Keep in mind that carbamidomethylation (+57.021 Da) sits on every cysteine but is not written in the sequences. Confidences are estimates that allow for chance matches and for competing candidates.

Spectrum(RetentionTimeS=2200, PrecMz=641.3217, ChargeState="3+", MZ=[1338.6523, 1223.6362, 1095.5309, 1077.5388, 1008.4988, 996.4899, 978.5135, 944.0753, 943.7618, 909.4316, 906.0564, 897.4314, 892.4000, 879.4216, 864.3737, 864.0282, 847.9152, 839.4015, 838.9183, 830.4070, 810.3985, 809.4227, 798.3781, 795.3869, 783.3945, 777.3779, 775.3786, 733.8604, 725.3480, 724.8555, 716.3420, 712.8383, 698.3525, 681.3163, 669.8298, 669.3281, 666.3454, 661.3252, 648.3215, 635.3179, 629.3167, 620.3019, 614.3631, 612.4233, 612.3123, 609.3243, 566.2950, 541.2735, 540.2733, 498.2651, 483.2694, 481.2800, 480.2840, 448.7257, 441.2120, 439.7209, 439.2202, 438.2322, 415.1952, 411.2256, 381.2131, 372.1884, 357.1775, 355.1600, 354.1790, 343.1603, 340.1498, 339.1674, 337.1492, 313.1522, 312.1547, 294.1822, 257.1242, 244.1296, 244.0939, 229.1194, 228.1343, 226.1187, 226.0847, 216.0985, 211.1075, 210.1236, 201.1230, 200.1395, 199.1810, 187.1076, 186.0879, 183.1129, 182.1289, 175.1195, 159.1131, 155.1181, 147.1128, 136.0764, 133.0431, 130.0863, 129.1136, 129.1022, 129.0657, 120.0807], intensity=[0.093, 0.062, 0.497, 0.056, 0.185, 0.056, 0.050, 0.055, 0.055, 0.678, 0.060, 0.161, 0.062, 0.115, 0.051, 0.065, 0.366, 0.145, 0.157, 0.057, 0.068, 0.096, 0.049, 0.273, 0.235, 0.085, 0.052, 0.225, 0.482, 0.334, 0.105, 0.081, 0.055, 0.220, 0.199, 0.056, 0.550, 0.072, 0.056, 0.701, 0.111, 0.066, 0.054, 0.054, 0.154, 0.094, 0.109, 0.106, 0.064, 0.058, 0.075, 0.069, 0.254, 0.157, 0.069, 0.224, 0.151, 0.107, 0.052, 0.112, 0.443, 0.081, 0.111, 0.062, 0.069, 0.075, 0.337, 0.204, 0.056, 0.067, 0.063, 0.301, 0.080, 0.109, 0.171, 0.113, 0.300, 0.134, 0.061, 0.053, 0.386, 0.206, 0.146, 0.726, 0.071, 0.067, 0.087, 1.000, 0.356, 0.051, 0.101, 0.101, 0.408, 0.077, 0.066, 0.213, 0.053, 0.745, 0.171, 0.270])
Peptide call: QVEVQDKSVNEGEVSFK
How sure: high, 99%
Not ruled out: none
Monoisotopic mass: 1920.9429 Da
Intensity explained: 73%
Cleavages seen: 15 of 16
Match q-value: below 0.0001
Neutral mass: 1920.943 Da
Assigned peaks:
y1: 147.11
y2: 294.18
y3: 381.21
y4: 480.28
y5: 609.32
y6: 666.35
y7: 795.39
y8: 909.43
y9: 1008.50
y10: 1095.53
y11: 1223.64
y11 2+: 612.31
y12: 1338.65
y12 2+: 669.83
y13 2+: 733.86
y14 2+: 783.39
y15 2+: 847.92
b2: 228.13
b3: 357.18
y1-H2O: 129.10
y1-NH3: 130.09
y7-H2O: 777.38
y8-NH3: 892.40
y13-H2O 2+: 724.86
y13-NH3 2+: 725.35
y15-NH3 2+: 839.40
b2-H2O: 210.12
b2-NH3: 211.11
b3-H2O: 339.17
b3-NH3: 340.15
b4-H2O: 438.23
b4-NH3: 439.22
b5-H2O: 566.30
b6-H2O: 681.32
b7-H2O: 809.42
b7-NH3: 810.40
b8-NH3: 897.43
b8-H2O 2+: 448.73
b9-H2O 2+: 498.27
b11-NH3 2+: 620.30
b12-H2O 2+: 648.32
b13-H2O 2+: 712.84
b16-H2O 2+: 879.42
a2: 200.14
parent-H2O 3+: 635.32
SV-CO internal: 159.11
SV internal: 187.11
VE-CO internal: 201.12
QD-CO internal: 216.10
VE internal: 229.12
QD internal: 244.09
DK internal: 244.13
VQD internal: 343.16
QDK internal: 372.19
F immonium: 120.08

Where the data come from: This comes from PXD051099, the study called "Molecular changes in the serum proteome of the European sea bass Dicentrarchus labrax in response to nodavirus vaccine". This sample is of Dicentrarchus labrax origin. Sample conditions: material: blood serum. Digestion: trypsin. Measurements were performed with Orbitrap Exploris 480 as the instrument.